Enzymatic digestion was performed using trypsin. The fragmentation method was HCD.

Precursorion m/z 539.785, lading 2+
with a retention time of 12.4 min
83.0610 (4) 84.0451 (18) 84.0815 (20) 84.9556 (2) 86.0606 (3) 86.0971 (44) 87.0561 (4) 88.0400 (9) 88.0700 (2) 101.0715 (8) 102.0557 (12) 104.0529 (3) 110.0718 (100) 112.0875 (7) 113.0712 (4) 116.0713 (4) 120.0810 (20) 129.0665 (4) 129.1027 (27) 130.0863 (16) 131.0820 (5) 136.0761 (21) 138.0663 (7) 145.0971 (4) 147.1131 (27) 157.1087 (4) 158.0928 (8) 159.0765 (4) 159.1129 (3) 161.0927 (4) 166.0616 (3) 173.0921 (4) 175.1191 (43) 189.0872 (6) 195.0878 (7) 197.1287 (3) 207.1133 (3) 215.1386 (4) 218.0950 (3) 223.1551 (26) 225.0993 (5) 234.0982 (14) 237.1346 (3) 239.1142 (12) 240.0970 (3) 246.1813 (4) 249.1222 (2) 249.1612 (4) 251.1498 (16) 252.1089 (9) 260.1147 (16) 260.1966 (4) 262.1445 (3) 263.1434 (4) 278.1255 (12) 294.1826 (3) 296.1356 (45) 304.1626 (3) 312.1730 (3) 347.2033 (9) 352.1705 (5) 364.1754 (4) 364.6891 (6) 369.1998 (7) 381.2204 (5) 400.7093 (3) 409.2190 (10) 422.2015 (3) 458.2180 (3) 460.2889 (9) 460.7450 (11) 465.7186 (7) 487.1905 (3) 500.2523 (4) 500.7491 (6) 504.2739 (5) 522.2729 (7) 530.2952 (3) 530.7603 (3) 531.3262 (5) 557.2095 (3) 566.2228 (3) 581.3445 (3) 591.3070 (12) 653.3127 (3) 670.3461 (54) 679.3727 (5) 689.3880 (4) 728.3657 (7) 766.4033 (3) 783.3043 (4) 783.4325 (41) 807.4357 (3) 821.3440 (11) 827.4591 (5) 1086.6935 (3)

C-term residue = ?
Arginine (R)

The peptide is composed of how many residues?
A total of 10 residues.

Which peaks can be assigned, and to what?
{"175.12": "y1 +R", "369.20": "y3 +GH", "670.35": "y6 +MGI", "783.43": "y7 +I", "460.75": "y8++ +H", "159.08": "b2 +GT", "296.14": "b3 +H", "409.22": "b4 +I", "157.11": "y1-H2O", "158.09": "y1-NH3", "352.17": "y3-NH3", "653.31": "y6-NH3", "766.40": "y7-NH3", "278.13": "b3-H2O", "131.08": "a2", "195.09": "internal GH", "223.16": "internal HI-CO", "239.11": "internal TH", "251.15": "internal HI", "86.10": "imm(L/I)", "104.05": "imm(M)", "110.07": "imm(H)", "112.09": "imm(R-NH3)"}

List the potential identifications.
GTHIMGIGHR
Certainty: high
Alternatives: -

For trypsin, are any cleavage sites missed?
No, none.

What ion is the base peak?
The ion observed at m/z 110.0718 is imm(H). It represents the immonium ion of histidine.

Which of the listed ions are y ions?
y1, y3, y6, y7 and y8.

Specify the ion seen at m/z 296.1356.
That's b3 at m/z 296.1356, in other words the first 3 residues (GTH), charge 1+.